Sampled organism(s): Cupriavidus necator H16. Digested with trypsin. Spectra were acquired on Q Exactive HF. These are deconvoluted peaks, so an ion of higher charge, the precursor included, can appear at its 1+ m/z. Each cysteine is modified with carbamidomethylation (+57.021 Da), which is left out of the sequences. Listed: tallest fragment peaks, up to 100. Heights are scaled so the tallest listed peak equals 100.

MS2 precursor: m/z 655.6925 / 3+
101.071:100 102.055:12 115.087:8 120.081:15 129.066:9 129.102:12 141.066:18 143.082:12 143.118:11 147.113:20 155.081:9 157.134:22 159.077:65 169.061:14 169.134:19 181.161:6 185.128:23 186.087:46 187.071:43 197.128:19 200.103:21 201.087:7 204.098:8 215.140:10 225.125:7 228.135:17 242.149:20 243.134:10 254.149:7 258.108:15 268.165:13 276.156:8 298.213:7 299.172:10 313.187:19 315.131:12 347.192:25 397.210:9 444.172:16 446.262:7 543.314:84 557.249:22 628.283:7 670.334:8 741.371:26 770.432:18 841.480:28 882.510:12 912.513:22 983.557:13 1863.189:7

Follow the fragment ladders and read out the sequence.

The neutral mass calculated from the precursor m/z 655.6925 and charge 3+ is 1964.056 Da.

y ladder from the C-terminus, baseline water + proton = 19.018:
y1 147.113: +128.095 = K
y2 276.156: +129.043 = E
y3 347.192: +71.036 = A
y4 446.262: +99.070 = V
y5 543.314: +97.052 = P
y7 770.432: +227.118 = a gap that could be L/I + N, or Q + V
y8 841.480: +71.048 = A
y9 912.513: +71.033 = A
y10 983.557: +71.044 = A
Going from the last y ion to the whole peptide (MH+): 981.51 = an open gap

b ions read from the N-terminal end; the starting point is a proton (1.007):
b? 187.071: +186.064 = a gap that could be W, or A + D, or E + G
b? 315.131: +128.060 = Q
b? 444.172: +129.041 = E
b? 557.249: +113.077 = L/I
b? 670.334: +113.085 = L/I
b? 741.371: +71.037 = A

Given the precursor mass, the b ion at 741.371 and the y ion at 983.557 break bonds that are 241.14 apart: a gap that could be L/I + Q

Together the steps give <gap 186.064>QELLA<gap 241.14>AAA<gap 227.118>PVAEK, with each open stretch written as its mass. Leu and Ile weigh the same, so both are written L.

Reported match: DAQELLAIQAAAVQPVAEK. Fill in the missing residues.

- DA: calculated 186.064, observed 186.064
- IQ: calculated 241.143, observed 241.14
- VQ: calculated 227.127, observed 227.118
Whole peptide: calculated 1964.058 Da, measured 1964.056.

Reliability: 0.99
Peak annotations: 147.113 (y1 +K); 276.156 (y2 +E); 347.192 (y3 +A); 446.262 (y4 +V); 543.314 (y5 +P); 770.432 (y7 +VQ); 841.480 (y8 +A); 912.513 (y9 +A); 983.557 (y10 +A); 187.071 (b2 +DA); 315.131 (b3 +Q); 444.172 (b4 +E); 557.249 (b5 +L); 670.334 (b6 +L); 741.371 (b7 +A); 129.102 (y1-H2O); 169.061 (b2-H2O); 159.077 (a2); 115.087 (AA-CO internal); 143.082 (AA internal); 157.134 (LA-CO internal); 169.134 (PV-CO internal); 185.128 (LA internal); 197.128 (PV internal); 200.103 (AQ internal); 201.087 (AE internal); 215.140 (EL-CO internal); 225.125 (EL-H2O internal); 228.135 (VQ internal); 242.149 (IQ internal); 243.134 (EL internal); 258.108 (QE internal); 268.165 (PVA internal); 298.213 (LLA internal); 299.172 (AVQ internal); 313.187 (AIQ internal); 397.210 (PVAE internal); 101.071 (Q immonium); 102.055 (E immonium)